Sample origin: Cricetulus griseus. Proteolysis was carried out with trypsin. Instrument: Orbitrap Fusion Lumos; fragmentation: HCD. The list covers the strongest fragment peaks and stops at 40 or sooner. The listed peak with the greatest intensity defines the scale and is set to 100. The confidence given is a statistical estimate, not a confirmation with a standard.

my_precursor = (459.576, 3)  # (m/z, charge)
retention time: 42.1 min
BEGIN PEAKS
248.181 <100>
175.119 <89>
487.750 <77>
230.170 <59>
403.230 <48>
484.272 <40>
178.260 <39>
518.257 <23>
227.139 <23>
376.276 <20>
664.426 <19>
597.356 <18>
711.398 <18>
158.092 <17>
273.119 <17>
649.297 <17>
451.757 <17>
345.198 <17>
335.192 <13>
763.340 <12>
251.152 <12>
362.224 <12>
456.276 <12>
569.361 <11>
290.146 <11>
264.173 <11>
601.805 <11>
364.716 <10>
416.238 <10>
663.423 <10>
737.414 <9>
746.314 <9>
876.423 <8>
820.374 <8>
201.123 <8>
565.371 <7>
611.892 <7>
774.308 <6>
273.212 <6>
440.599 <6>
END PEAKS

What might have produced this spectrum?
#1 [TMT6plex]-DRLNMDLDR (0.99)

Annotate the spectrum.
y(1)-NH3	158.092
y(1)	175.119
intact tag	230.170
b(2)²⁺	251.152
y(2)-NH3	273.119
y(2)	290.146
b(1)	345.198
b(4)²⁺	364.716
y(3)	403.230
b(2)-NH3	484.272
b(6)²⁺	487.750
y(4)	518.257
b(3)-NH3	597.356
b(8)²⁺	601.805
y(5)	649.297
b(4)-NH3	711.398
y(6)-NH3	746.314
y(6)	763.340
y(7)	876.423

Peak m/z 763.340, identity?
For m/z 763.340, the assignment is y(6): the last 6 residues (NMDLDR), charge 1+.

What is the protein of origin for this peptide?
Wings apart-like protein homolog (Wapl, A0A8C2QMA5), residues 736 to 744.